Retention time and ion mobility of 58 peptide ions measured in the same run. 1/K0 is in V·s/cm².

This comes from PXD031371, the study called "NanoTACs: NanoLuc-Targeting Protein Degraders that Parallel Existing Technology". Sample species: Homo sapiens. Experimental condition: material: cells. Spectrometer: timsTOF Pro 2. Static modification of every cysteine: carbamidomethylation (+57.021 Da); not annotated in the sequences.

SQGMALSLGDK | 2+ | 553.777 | 54.6 min | 0.856
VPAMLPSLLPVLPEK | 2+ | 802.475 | 105.9 min | 1.061
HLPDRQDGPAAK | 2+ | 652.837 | 11.8 min | 0.919
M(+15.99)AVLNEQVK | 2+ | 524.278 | 49.9 min | 0.848
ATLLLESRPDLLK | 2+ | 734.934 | 79.9 min | 1.031
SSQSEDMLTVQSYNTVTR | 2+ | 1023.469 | 72.1 min | 1.127
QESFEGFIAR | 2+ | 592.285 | 71.8 min | 0.882
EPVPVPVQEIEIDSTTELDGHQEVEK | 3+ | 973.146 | 93.6 min | 1.123
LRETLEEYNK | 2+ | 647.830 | 39.8 min | 0.935
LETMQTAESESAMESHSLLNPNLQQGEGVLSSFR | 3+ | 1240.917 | 99.7 min | 1.141
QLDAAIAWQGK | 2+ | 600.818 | 67.1 min | 0.887
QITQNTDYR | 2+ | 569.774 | 17.5 min | 0.871
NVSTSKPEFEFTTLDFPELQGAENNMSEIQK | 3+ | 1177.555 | 103.3 min | 1.099
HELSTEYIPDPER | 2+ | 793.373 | 60.3 min | 0.998
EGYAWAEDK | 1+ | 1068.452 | 48.6 min | 1.423
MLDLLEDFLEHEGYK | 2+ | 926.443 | 110.1 min | 1.142
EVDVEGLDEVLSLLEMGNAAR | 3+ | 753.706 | 118.3 min | 0.998
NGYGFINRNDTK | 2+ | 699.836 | 41.5 min | 0.983
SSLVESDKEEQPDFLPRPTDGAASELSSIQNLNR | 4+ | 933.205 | 92.7 min | 1.094
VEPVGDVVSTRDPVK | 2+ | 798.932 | 55.7 min | 1.064
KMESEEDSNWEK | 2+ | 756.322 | 34.9 min | 0.968
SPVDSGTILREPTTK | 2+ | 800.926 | 54.2 min | 1.061
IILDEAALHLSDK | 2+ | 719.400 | 77.7 min | 1.018
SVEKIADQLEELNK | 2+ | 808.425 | 62.6 min | 1.068
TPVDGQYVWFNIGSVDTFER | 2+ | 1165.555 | 107.4 min | 1.223
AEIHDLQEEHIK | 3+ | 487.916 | 40.3 min | 0.760
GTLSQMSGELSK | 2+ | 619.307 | 55.8 min | 0.910
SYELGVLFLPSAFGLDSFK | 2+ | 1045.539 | 116.5 min | 1.201
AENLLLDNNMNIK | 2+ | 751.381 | 79.1 min | 1.026
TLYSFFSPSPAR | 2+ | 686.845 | 87.3 min | 0.952
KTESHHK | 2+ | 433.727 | 6.0 min | 0.750
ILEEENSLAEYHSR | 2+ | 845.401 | 55.6 min | 1.067
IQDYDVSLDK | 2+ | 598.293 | 56.6 min | 0.891
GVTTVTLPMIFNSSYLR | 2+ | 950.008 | 107.3 min | 1.126
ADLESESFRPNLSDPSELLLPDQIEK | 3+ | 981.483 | 100.1 min | 1.012
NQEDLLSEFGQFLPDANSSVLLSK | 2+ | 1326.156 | 113.6 min | 1.317
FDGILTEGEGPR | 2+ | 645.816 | 66.4 min | 0.906
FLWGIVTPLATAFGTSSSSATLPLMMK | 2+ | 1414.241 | 118.5 min | 1.394
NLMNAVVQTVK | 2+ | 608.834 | 77.9 min | 0.914
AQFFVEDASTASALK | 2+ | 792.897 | 79.7 min | 1.032
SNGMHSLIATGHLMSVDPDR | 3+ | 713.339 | 71.7 min | 0.924
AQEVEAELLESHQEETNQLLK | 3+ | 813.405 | 81.1 min | 0.940
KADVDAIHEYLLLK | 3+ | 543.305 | 78.5 min | 0.883
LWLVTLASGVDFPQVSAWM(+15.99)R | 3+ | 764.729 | 85.4 min | 0.969
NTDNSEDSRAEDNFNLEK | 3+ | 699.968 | 48.7 min | 0.822
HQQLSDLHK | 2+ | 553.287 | 11.9 min | 0.844
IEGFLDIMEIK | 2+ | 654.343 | 104.3 min | 0.948
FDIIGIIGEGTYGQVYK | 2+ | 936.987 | 106.5 min | 1.117
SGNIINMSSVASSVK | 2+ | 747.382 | 74.2 min | 1.014
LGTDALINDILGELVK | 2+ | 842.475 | 117.1 min | 1.076
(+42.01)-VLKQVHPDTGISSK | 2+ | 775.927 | 46.5 min | 1.041
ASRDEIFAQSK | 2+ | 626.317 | 36.0 min | 0.904
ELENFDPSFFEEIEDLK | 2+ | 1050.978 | 111.1 min | 1.177
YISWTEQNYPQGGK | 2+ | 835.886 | 63.9 min | 1.023
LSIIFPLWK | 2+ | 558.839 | 107.4 min | 0.859
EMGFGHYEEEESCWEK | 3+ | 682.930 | 71.6 min | 0.850
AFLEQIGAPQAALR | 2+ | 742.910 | 85.5 min | 1.017
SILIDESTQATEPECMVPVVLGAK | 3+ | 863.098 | 101.7 min | 1.054